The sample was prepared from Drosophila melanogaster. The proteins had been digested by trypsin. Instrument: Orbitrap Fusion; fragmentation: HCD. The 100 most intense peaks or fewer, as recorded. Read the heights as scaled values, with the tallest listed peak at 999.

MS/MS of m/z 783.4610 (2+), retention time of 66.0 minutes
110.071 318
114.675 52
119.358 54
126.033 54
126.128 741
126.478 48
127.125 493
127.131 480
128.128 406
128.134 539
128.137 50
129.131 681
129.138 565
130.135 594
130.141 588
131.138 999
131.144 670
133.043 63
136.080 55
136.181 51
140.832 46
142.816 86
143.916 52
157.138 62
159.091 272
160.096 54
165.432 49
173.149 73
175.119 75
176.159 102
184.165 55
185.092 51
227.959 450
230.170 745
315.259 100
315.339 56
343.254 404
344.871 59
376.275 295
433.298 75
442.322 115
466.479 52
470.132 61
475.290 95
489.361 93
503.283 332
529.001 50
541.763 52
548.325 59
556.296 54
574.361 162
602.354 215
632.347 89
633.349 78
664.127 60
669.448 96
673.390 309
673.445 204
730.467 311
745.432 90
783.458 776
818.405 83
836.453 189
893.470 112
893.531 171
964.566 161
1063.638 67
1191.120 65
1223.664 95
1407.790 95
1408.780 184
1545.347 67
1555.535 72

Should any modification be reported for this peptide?
Yes, the peptide is modified: a TMT 6/10/11-plex tag on the N-terminus, carbamidomethylation on C2 and a TMT 6/10/11-plex tag on K10.

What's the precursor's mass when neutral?
The expression (m/z − 1.00728) × 2 evaluates to 1564.907 Da.

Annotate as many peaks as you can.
{"376.275": "y1 +K(tmt)", "489.361": "y2 +I", "673.445": "y4 +PS", "730.467": "y5 +G", "893.531": "y6 +Y", "964.566": "y7 +A", "1063.638": "y8 +V", "1223.664": "y9 +C(cam)", "343.254": "b1 +(tmt)-L", "503.283": "b2 +C(cam)", "602.354": "b3 +V", "673.390": "b4 +A", "836.453": "b5 +Y", "893.470": "b6 +G", "315.259": "a1", "475.290": "a2", "574.361": "a3", "783.458": "prec++", "185.092": "int PS", "133.043": "Imm-C(cam)", "230.170": "whole tag", "126.128": "tag reporter", "127.125": "tag reporter", "127.131": "tag reporter", "128.128": "tag reporter", "128.134": "tag reporter", "128.137": "tag reporter", "129.131": "tag reporter", "129.138": "tag reporter", "130.135": "tag reporter", "130.141": "tag reporter", "131.138": "tag reporter", "131.144": "tag reporter"}

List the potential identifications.
(tmt)-LC(cam)VAYGPSIK(tmt)
Match probability: 99%

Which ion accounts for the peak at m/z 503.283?
Ion: b2. m/z: 503.283. Corresponds to the first 2 residues (LC), charge 1+.

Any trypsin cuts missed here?
No site was missed.

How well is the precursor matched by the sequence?
A theoretical m/z of 783.4599 puts the error at +1.4 ppm.

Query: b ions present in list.
b1, b2, b3, b4, b5 and b6.